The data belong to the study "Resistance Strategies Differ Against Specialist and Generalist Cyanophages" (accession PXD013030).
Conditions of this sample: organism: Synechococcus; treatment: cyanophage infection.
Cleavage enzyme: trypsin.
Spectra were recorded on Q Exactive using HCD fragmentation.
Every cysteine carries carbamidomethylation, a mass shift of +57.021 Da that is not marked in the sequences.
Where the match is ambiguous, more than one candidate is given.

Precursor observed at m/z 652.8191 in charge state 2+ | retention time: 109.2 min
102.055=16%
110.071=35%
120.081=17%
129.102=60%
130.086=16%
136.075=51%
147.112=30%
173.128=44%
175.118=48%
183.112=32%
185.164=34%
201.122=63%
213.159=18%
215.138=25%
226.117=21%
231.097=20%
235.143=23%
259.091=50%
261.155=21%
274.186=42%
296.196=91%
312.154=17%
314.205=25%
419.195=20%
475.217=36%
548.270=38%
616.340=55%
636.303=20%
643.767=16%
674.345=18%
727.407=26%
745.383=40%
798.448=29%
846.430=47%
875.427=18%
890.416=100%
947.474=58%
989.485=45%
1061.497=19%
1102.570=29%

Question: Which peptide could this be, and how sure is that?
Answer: EEVTTEGGLDVR
Probability: 99%
Lower-ranked matches: nothing close

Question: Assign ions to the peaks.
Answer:
| m/z | ion |
|---|---|
| 175.118 | y1 |
| 274.186 | y2 |
| 616.340 | y6 |
| 745.383 | y7 |
| 846.430 | y8 |
| 947.474 | y9 |
| 259.091 | b2 |
| 102.055 | a1 |
| 231.097 | a2 |

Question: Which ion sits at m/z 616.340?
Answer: m/z 616.340 = y6; the last 6 residues (GGLDVR), charge 1+.

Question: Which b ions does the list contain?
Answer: b2.

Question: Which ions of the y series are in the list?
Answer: y1, y2, y6, y7, y8 and y9.

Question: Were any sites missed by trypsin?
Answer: None present.